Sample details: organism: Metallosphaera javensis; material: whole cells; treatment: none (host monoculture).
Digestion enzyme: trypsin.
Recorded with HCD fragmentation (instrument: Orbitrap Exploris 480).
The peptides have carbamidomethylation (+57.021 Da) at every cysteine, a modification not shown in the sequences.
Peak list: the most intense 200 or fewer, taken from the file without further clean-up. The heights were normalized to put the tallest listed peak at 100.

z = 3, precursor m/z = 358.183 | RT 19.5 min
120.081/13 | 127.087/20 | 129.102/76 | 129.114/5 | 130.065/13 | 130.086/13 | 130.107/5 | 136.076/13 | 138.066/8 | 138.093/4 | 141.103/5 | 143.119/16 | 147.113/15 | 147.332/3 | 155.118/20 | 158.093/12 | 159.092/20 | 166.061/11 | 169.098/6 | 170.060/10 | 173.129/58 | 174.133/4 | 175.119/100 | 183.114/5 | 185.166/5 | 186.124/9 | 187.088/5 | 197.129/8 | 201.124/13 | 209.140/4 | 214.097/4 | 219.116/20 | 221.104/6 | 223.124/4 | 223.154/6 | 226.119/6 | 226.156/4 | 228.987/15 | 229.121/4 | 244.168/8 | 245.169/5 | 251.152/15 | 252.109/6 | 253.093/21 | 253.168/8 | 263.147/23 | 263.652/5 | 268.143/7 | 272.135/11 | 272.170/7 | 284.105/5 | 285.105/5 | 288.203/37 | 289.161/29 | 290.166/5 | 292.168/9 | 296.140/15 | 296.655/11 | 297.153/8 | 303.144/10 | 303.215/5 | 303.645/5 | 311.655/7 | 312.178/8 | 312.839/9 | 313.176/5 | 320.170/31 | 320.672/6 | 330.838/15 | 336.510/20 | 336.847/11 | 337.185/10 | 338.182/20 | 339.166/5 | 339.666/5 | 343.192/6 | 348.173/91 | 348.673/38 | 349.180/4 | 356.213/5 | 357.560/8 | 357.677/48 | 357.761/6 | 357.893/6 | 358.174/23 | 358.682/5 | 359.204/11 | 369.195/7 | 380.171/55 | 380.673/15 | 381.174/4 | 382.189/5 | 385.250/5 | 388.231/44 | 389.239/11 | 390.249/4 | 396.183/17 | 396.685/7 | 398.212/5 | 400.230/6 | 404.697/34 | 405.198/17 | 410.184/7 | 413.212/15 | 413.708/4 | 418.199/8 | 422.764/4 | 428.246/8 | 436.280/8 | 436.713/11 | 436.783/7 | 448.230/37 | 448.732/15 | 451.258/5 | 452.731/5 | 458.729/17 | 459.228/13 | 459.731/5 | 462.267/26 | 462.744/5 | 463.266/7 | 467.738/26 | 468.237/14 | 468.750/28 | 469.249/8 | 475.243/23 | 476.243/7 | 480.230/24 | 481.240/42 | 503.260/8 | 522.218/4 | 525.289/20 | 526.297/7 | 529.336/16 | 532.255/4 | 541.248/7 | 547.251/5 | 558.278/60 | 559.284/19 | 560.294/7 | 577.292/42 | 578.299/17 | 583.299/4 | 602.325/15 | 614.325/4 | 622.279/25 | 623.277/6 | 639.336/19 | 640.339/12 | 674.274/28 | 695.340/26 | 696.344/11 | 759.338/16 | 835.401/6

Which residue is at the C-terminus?
The residue is arginine (R).

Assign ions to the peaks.
129.114 R immonium, 136.076 Y immonium, 158.093 y1-NH3, 173.129 a2, 174.133 a2 13C, 175.119 y1, 183.114 b2-H2O, 201.124 b2, 312.178 y2, 320.170 internal-SLH-H2O, 338.182 internal-SLH, 348.173 y5-CH4SO²⁺, 348.673 y5-CH4SO²⁺ 13C, 380.171 y5²⁺, 380.673 y5²⁺ 13C, 381.174 y5²⁺ 13C2, 436.713 y6²⁺, 448.230 y7-CH4SO²⁺, 448.732 y7-CH4SO²⁺ 13C, 475.243 y3, 476.243 y3 13C, 480.230 y7²⁺, 558.278 y4-CH4SO, 559.284 y4-CH4SO 13C, 622.279 y4, 623.277 y4 13C, 695.340 y5-CH4SO, 696.344 y5-CH4SO 13C, 759.338 y5

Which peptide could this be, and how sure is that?
ISLHM(ox)YHR - firm, 99%

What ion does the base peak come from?
m/z 175.119 corresponds to y1, i.e. the last residue (R), charge 1+.

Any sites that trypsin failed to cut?
Zero missed sites.